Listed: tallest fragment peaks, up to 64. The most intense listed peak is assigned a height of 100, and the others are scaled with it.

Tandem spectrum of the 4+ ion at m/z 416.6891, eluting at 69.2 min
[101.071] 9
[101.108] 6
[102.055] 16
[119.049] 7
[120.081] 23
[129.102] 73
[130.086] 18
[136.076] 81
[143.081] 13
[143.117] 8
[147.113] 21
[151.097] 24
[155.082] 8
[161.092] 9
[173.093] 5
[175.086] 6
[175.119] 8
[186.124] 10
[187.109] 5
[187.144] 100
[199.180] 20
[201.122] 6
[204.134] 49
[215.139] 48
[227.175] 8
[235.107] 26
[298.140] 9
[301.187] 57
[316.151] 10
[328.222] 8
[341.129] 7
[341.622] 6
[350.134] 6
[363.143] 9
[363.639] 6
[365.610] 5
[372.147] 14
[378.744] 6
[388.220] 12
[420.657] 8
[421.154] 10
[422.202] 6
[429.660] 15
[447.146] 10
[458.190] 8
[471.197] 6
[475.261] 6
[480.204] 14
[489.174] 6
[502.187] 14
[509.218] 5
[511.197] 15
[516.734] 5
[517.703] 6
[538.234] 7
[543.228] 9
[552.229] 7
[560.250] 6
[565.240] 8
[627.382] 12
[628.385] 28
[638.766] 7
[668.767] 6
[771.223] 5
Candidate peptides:
1. TLLSDIYDTSESPGK + a calcium ion in place of two protons (+37.947 Da) (site open) | 0.90
Peak assignments:
| m/z | ion |
|---|---|
| 187.144 | a2+ |
| 136.076 | immonium Y |
| 129.102 | y1-H2O+ |
| 301.187 | y3+ |
| 204.134 | y2+ |
| 215.139 | b2+ |
| 151.097 | y3++ |
| 147.113 | y1+ |
| 199.180 | int. LL-CO |
| 130.086 | y1-NH3+ |
| 102.055 | immonium E |
| 511.197 | y9++ |
| 429.660 | y8++ |
| 502.187 | y9-H2O++ |
| 388.220 | y4+ |
| 316.151 | int. LSD |
| 186.124 | y2-H2O+ |
| 298.140 | int. LSD-H2O |
| 227.175 | int. LL |
| 420.657 | y8-H2O++ |
| 328.222 | b3+ |
| 155.082 | int. PG |
| 201.122 | int. LS |
| 668.767 | y12++ |
| 101.108 | immonium K |
| 187.109 | y2-NH3+ |

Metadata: Origin (species): Drosophila melanogaster. Digestion: trypsin. Acquisition details: instrument Q Exactive, fragmentation HCD.